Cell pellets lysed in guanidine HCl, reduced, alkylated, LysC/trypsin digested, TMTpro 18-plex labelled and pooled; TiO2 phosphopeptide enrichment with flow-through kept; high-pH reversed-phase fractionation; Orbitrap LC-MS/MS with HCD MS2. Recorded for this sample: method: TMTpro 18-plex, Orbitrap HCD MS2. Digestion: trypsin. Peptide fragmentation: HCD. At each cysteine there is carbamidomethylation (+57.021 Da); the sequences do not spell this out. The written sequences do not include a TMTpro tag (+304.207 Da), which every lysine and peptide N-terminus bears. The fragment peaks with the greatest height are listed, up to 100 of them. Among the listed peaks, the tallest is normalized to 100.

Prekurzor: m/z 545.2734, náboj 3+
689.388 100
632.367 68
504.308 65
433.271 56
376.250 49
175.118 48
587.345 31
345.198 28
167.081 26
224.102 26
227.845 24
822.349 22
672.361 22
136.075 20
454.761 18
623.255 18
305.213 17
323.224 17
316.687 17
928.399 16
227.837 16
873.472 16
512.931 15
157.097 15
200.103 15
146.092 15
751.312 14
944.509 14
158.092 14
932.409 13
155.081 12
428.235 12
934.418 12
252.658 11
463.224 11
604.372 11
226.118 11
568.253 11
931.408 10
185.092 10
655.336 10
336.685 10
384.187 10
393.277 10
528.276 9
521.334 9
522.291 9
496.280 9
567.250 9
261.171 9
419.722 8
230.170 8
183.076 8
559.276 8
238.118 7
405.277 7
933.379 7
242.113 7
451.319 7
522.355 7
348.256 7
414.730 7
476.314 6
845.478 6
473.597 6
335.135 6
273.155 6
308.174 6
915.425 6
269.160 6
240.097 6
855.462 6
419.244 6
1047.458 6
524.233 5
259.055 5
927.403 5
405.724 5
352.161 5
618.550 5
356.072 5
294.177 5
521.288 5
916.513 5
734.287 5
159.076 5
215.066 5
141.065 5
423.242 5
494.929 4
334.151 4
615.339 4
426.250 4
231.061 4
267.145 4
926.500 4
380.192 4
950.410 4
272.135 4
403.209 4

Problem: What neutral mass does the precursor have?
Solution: 1632.798 Da; that is (m/z − 1.00728) times 3.

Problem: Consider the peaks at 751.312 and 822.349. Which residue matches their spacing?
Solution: A residue mass of 71.037, that of alanine (A), matches the observed gap of 71.037.

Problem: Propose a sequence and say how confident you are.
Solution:
1) QPGPQAQCSSGGR - 99%

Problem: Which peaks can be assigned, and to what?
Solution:
y1: 175.118
y5: 463.224
y6: 623.255
y7: 751.312
y8: 822.349
y9: 950.410
y10: 1047.458
y10++: 524.233
b1: 433.271
b3: 587.345
y1-NH3: 158.092
y3-NH3: 272.135
y7-NH3: 734.287
y9-NH3: 933.379
a1: 405.277
int(PGPQ): 380.192
whole tag: 305.213

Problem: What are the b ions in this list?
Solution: b1 and b3.

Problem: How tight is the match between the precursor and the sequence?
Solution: From the calculated m/z, 545.2727, an error of +1.3 ppm follows.